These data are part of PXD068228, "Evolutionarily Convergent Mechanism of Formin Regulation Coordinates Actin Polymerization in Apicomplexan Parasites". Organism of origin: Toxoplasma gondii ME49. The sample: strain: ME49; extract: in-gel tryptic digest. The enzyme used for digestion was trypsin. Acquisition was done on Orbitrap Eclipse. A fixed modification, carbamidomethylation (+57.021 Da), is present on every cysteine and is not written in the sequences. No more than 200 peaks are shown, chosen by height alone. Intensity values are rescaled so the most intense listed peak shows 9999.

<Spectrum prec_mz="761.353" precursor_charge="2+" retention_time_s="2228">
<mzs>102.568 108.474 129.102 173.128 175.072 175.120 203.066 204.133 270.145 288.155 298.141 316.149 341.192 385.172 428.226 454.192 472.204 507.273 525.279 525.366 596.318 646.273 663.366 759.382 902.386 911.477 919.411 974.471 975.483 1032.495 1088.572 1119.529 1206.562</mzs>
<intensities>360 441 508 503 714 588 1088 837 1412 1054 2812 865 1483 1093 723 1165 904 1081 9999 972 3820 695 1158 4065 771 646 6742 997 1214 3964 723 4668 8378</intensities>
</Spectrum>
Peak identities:
204.133	y2 +GK
341.192	y3 +H
428.226	y4 +S
525.279	y5 +P
596.318	y6 +A
759.382	y7 +Y
919.411	y8 +C
1032.495	y9 +L
1119.529	y10 +S
1206.562	y11 +S
203.066	b2 +DS
316.149	b3 +I
129.102	y1-18
507.273	y5-18
902.386	y8-17
298.141	b3-18
385.172	b4-18
472.204	b5-18
175.072	a2
288.155	a3
Candidates:
  DSISSLCYAPSHGK (0.99)
Chemical formula: C64H100N18O23S | Calculated mass: 1520.6929 Da | Intensity explained: 84% | Bond coverage: 11 of 13 | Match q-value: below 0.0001 | Organism: Toxoplasma gondii | Observed mass: 1520.691 Da